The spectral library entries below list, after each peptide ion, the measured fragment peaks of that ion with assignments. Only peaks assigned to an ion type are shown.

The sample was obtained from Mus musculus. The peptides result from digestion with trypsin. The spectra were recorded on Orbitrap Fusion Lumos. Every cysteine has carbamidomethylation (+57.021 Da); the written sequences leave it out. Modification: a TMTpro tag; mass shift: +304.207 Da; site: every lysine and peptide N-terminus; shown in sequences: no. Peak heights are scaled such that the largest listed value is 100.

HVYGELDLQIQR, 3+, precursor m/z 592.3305
110.071 19 imm(H)
136.075 34 imm(Y)
158.092 4 y1-NH3
175.119 18 y1
187.071 3 int GE
201.123 4 int LD-CO
221.092 5 int YG
221.640 25 b1++
229.118 4 int LD
242.149 7 int LQ
271.174 10 b2++
286.150 6 y2-NH3
303.177 5 y2
305.214 23 cleaved tag
350.134 4 int YGE
352.706 3 b3++
357.176 3 int DLQ
414.278 24 a1
416.261 9 y3
442.273 100 b1
513.346 7 a2
527.293 4 y4-NH3
541.341 27 b2
544.320 11 y4
657.403 38 y5
704.404 3 b3
761.426 11 b4
772.430 26 y6
862.473 5 a5
885.513 14 y7
890.468 13 b5
1014.558 5 y8
1071.577 30 y9
1118.577 8 b7
1234.640 17 y10
Conf.: confident, 99%